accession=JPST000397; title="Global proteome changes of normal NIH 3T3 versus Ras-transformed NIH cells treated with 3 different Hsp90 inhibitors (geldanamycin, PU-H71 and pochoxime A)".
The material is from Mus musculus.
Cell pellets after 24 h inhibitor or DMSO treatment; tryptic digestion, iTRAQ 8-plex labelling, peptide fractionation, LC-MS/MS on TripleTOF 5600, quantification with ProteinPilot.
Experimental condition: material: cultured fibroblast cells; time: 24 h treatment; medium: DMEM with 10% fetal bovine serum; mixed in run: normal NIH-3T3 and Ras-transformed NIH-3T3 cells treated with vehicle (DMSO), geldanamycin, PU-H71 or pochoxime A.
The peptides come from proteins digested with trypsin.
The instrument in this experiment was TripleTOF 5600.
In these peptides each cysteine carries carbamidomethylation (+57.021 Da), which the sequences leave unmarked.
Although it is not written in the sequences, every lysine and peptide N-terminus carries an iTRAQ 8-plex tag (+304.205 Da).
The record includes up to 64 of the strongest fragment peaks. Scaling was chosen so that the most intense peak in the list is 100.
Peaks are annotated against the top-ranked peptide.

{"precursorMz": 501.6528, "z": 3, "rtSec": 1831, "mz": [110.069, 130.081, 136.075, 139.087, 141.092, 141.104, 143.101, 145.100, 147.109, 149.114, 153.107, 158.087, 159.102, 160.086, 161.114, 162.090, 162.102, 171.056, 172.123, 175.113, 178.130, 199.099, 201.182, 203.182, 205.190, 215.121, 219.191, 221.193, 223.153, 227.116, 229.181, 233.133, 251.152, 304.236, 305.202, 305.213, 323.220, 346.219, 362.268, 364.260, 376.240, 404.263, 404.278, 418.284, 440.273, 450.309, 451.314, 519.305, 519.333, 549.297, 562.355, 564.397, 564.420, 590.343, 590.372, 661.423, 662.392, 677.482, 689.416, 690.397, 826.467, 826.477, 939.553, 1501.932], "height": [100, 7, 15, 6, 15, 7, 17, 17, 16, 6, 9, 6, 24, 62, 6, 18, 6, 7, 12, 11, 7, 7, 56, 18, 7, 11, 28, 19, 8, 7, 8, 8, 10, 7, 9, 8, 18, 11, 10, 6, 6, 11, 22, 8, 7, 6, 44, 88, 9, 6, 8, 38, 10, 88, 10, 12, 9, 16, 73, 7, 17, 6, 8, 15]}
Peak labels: 451.314 -> y_1 +K, 564.397 -> y_2 +L, 677.482 -> y_3 +L, 404.278 -> b_1 +V, 519.305 -> b_2 +D, 590.343 -> b_3 +A, 689.416 -> b_4 +V, 826.477 -> b_5 +H, 939.553 -> b_6 +L, 562.355 -> a_3, 110.069 -> H immonium, 305.213 -> tag ion
Peptide candidates:
1. VDAVHLLK (high)
Modified residues: only the fixed ones; Calculated monoisotopic mass: 1501.9442 Da; Precursor error: -5.1 ppm; Share of listed intensity explained: 43%; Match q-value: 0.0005; Neutral mass: 1501.937 Da